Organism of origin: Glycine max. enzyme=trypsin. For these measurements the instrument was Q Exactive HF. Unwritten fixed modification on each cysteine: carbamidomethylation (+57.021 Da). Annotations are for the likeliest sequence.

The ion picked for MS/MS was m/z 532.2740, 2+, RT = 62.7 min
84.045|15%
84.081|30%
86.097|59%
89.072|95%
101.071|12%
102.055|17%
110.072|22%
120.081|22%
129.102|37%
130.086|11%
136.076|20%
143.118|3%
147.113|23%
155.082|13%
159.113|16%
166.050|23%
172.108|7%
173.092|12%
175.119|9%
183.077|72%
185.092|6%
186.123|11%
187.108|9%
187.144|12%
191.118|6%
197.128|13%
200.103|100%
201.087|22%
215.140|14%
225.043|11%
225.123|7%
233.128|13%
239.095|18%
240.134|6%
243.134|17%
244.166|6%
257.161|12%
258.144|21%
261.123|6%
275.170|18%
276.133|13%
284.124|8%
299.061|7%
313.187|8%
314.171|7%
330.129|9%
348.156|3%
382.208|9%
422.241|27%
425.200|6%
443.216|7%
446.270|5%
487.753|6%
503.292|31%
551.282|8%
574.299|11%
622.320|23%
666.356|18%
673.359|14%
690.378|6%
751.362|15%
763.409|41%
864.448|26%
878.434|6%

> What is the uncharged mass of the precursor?
1062.533 Da [(m/z − 1.00728) × 2].

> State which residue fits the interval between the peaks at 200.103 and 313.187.
The difference is 113.084, which corresponds to leucine or isoleucine (L/I), residue mass 113.084.

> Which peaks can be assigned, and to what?
imm(E-H2O) 84.045, imm(K-NH3) 84.081, imm(L/I) 86.097, imm(Q) 101.071, imm(E) 102.055, imm(F) 120.081, y(1)-H2O 129.102, y(1)-NH3 130.086, y(1) 147.113, a(2) 172.108, b(2)-NH3 183.077, b(2) 200.103, y(2)-H2O 257.161, y(2)-NH3 258.144, y(2) 275.170, b(3) 313.187, internal-LEA 314.171, internal-EAE 330.129, internal-AEF 348.156, y(3) 422.241, b(4)-NH3 425.200, internal-LEAE 443.216, y(8)-H2O++ 487.753, y(4) 551.282, y(5) 622.320, y(6) 751.362, y(7) 864.448

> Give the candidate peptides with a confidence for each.
AQLEAEFQK 99%

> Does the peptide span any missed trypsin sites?
Count: 0.